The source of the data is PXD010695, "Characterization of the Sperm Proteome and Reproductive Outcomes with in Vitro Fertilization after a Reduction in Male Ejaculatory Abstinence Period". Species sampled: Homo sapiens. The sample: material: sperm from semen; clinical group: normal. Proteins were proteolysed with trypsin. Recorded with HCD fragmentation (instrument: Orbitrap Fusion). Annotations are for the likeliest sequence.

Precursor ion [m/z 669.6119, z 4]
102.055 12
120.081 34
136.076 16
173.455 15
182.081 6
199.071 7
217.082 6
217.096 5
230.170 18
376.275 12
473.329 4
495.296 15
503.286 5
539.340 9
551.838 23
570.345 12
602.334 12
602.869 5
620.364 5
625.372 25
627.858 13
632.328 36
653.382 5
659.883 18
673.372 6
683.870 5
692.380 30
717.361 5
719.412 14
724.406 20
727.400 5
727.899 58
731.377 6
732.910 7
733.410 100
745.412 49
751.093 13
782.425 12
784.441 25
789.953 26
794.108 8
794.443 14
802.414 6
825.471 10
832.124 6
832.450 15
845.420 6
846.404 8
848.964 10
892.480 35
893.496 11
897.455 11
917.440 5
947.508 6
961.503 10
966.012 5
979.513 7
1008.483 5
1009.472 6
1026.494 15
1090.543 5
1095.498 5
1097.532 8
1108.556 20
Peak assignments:
376.275  y1 +K[+229.1629]
539.340  y2 +Y
653.382  y3 +N
782.425  y4 +E
570.345  y5^2+ +K[+229.1629]
627.858  y6^2+ +D
692.380  y7^2+ +E
727.899  y8^2+ +A
784.441  y9^2+ +L
848.964  y10^2+ +E
966.012  y12^2+ +FS
503.286  b2 +[+229.1629]-C[+57.0215]L
632.328  b3 +E
745.412  b4 +L
892.480  b5 +F
979.513  b6 +S
1108.556  b7 +E
947.508  b12^2+
683.870  y7-NH3^2+
727.400  b4-H2O
961.503  b6-H2O
1090.543  b7-H2O
199.071  int(SE-H2O)
217.082  int(SE)
602.334  int(EDK[+229.1629])
673.372  int(AEDK[+229.1629])
731.377  int(EDK[+229.1629]E)
102.055  immonium E
120.081  immonium F
136.076  immonium Y
230.170  intact tag
Sequence: [+229.1629]-C[+57.0215]LELFSELAEDK[+229.1629]ENYK[+229.1629]
Reliability: 99%
Elemental formula: C111[13C]12H194N23[15N]3O37S; Monoisotopic mass: 2674.4133 Da; Mass error: +2.0 ppm; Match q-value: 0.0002; From protein: Heat shock protein HSP 90-beta (HSP90AB1, P08238); Location: 412-427; Protein's organism: Homo sapiens; Observed mass: 2674.418 Da; Order not fixed by the main ion series: C1-L2